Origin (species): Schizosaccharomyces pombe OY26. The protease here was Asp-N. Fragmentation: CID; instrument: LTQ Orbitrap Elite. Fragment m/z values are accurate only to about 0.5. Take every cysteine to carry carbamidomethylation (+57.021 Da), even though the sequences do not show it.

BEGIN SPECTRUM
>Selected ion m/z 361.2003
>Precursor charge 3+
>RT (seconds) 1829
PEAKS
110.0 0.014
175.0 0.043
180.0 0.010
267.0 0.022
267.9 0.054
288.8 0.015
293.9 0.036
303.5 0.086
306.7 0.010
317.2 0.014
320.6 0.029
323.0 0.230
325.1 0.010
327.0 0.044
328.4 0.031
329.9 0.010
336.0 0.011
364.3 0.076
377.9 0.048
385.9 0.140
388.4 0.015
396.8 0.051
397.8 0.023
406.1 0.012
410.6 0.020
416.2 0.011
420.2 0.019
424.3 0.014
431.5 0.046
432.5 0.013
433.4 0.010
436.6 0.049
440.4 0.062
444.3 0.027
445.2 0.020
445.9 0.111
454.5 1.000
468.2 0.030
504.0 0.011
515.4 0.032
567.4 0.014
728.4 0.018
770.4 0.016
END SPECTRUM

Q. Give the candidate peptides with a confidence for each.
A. DRTAAVRHVG
How sure: confident, 99%

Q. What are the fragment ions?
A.
175.0,y2
303.5,b8^3+
323.0,y9^3+
385.9,b7^2+
396.8,y8-H2O^2+
444.3,b4
454.5,b8^2+
468.2,y4
515.4,b5

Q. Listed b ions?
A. b4, b5, b7 and b8.

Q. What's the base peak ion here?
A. You are looking at b8^2+ at m/z 454.5, which corresponds to the first 8 residues (DRTAAVRH), charge 2+.

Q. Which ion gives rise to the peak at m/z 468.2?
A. At m/z 468.2 the ion is y4, which denotes the last 4 residues (RHVG), charge 1+.